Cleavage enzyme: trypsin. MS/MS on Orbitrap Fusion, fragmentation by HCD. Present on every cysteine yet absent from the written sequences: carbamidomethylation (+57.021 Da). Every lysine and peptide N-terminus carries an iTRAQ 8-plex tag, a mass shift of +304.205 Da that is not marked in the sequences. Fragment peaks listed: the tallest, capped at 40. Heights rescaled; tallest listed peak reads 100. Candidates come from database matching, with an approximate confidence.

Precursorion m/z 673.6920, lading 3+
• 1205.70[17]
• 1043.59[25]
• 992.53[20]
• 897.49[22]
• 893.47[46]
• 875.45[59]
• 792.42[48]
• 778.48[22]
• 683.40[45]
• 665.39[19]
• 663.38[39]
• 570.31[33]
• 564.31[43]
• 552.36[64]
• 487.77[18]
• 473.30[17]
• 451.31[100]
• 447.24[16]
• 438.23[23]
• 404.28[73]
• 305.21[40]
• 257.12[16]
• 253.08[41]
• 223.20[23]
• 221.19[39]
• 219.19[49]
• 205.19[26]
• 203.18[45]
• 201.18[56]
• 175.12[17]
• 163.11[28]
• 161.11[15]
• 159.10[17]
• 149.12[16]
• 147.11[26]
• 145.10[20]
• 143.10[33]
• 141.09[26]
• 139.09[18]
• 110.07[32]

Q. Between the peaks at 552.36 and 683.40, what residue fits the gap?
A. The gap is 131.04, which matches methionine (M), residue mass 131.04.

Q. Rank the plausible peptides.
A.
1) VCVETVESGAMTK (almost certain, 99%)

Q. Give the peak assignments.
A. y1 (451.31) | y2 (552.36) | y3 (683.40) | b1 (404.28) | b2 (564.31) | b3 (663.38) | b4 (792.42) | b5 (893.47) | b6 (992.53) | y3-H2O (665.39) | b5-H2O (875.45)

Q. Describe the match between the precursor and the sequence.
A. Theoretical m/z = 673.6952, thus error = -4.8 ppm.

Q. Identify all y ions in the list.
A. y1, y2 and y3.